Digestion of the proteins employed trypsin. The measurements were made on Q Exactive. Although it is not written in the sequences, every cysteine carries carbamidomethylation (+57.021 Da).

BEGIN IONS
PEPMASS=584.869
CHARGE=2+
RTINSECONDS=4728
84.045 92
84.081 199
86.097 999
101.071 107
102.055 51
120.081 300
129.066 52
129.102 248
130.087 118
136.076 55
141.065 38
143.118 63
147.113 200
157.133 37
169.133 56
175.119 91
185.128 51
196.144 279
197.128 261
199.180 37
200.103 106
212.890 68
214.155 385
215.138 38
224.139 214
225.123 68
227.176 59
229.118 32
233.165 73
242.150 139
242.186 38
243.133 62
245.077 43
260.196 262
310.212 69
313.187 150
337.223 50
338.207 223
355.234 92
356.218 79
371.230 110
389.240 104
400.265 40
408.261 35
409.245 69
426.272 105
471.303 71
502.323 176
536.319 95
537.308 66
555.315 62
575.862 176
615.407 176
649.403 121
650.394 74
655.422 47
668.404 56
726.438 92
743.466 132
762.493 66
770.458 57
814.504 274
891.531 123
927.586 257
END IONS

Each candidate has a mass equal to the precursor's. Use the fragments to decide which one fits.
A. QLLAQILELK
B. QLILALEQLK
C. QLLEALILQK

A (QLLAQILELK).

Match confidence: near certain, 99%
Fragment assignments: 147.113 is y1; 260.196 is y2; 389.240 is y3; 502.323 is y4; 615.407 is y5; 743.466 is y6; 814.504 is y7; 927.586 is y8; 242.150 is b2; 355.234 is b3; 426.272 is b4; 129.102 is y1-H2O; 130.087 is y1-NH3; 242.186 is y2-H2O; 371.230 is y3-H2O; 726.438 is y6-NH3; 224.139 is b2-H2O; 225.123 is b2-NH3; 337.223 is b3-H2O; 338.207 is b3-NH3; 408.261 is b4-H2O; 409.245 is b4-NH3; 536.319 is b5-H2O; 537.308 is b5-NH3; 649.403 is b6-H2O; 762.493 is b7-H2O; 891.531 is b8-H2O; 101.071 is a1; 214.155 is a2; 575.862 is precursor-H2O++; 157.133 is LA-CO internal; 185.128 is LA internal; 199.180 is LL-CO internal; 200.103 is AQ internal; 215.138 is LE-CO internal; 227.176 is LL internal; 243.133 is LE internal; 313.187 is LAQ internal; 356.218 is ILE internal; 84.045 is immonium E-H2O; 84.081 is immonium K-NH3; 86.097 is immonium L/I; 102.055 is immonium E